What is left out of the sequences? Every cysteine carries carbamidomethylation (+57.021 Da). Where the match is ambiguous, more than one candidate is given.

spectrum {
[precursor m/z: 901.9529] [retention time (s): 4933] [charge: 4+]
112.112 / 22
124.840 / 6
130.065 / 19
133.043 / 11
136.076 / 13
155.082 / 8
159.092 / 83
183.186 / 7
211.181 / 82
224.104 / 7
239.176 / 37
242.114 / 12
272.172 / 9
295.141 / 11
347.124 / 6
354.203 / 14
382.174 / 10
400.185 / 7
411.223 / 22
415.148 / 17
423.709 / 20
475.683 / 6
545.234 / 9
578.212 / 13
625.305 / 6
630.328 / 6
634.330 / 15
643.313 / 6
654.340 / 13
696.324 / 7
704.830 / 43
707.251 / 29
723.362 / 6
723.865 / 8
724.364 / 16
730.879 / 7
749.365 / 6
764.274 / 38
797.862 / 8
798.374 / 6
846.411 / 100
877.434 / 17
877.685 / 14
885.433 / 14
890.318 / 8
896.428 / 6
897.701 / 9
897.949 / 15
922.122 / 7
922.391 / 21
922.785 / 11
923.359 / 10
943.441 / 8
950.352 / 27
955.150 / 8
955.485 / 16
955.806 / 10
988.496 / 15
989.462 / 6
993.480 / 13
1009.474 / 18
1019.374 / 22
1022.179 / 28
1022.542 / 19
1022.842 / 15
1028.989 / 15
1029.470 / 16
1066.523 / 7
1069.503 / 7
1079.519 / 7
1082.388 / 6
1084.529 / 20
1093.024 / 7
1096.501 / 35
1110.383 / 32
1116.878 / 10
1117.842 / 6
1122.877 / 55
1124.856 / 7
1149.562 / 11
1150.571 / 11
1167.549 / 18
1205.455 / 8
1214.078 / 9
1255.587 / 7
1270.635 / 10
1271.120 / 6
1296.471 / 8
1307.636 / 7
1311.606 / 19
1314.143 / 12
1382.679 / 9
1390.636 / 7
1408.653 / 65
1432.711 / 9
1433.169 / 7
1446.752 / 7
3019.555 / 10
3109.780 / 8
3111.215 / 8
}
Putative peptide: (+26)-VLDGMTVVHSIELQATDGHDRPLTDCTIVNSGK
ID confidence: 30%
Peak assignments:
Imm-C(cam): 133.043
a2: 211.181
b2: 239.176
b3: 354.203
b4: 411.223
b6-18: 625.305
b6: 643.313
b12(2+): 654.340
b7-18: 724.364
y13(2+): 730.879
y16(2+): 885.433
parent-17(4+): 897.701
parent-17(4+)+i: 897.949
y25(3+): 922.122
y26(3+): 955.150
y26(3+)+i: 955.485
y9: 993.480
y19(2+): 1028.989
y30(3+): 1084.529
y20(2+): 1093.024
y31(3+): 1122.877
y21(2+): 1149.562
y22(2+): 1214.078
y23(2+): 1270.635
y24(2+): 1314.143
y25(2+): 1382.679

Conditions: The sample originates from Mus musculus. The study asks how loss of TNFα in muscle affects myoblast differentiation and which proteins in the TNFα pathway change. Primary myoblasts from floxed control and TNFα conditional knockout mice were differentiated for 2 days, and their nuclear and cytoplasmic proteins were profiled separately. Sample conditions: material: primary myoblasts; genotype: floxed control (Tnf flox); time: 2 days differentiation; extract: cytoplasmic protein fraction. Protein digestion was performed with trypsin. Instrument: Orbitrap Exploris 480 (fragmentation by HCD).